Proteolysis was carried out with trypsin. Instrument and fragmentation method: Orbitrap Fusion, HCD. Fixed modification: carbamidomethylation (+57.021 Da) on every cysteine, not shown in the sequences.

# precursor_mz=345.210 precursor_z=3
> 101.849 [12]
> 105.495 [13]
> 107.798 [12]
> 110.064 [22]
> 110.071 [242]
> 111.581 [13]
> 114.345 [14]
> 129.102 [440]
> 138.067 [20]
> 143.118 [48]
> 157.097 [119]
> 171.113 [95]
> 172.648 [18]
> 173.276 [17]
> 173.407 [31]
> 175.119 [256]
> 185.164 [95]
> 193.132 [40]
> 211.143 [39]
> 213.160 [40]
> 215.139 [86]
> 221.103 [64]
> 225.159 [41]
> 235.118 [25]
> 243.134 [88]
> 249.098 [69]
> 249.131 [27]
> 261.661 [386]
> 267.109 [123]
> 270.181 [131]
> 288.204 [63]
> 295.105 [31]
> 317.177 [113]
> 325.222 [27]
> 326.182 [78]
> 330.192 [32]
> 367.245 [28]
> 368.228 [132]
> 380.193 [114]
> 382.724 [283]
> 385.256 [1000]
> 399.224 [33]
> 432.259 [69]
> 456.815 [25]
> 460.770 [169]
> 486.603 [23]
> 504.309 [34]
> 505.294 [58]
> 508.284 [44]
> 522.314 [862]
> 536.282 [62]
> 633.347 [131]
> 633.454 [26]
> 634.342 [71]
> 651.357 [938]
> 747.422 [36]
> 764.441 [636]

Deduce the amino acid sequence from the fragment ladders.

The 3+ precursor ion, m/z 345.210, has neutral mass 1032.608 Da.

Reading the y ions from the C-terminus, with water plus a proton (19.018) as the start:
y1 175.119: +156.101 = R
y2 288.204: +113.085 = L/I
y3 385.256: +97.052 = P
y4 522.314: +137.058 = H
y5 651.357: +129.043 = E
y6 764.441: +113.084 = L/I
From the end of the y ladder to the whole peptide (MH+): 269.17 = tentatively L/I + R, order unknown

b ions read from the N-terminal end; the starting point is a proton (1.007):
b2 171.113: +170.106 = tentatively A + V, or G + L/I, order unknown
b3 270.181: +99.068 = V

Sequence with mass gaps: <gap 170.106>VLEHPLR. Leu and Ile weigh the same, so both are written L.

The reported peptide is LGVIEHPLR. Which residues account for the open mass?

The gap of 170.106 is LG, calculated 170.106.
Total: 1032.608 Da calculated, 1032.608 Da from the precursor.

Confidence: high
Interpreted peaks: 110.071 immonium H | 129.102 internal GV-CO | 143.118 a2 | 157.097 internal GV | 171.113 b2 | 175.119 y1 | 185.164 internal VI-CO | 193.132 y3^2 | 211.143 internal PL | 213.160 internal VI | 215.139 internal IE-CO | 235.118 internal HP | 243.134 internal IE | 249.098 internal EH-H2O | 261.661 y4^2 | 267.109 internal EH | 270.181 b3 | 288.204 y2 | 317.177 y5-H2O^2 | 326.182 y5^2 | 367.245 y3-H2O | 368.228 y3-NH3 | 380.193 internal IEH | 382.724 y6^2 | 385.256 y3 | 399.224 internal GVIE | 432.259 y7^2 | 460.770 y8^2 | 522.314 y4 | 633.347 y5-H2O | 651.357 y5 | 747.422 y6-NH3 | 764.441 y6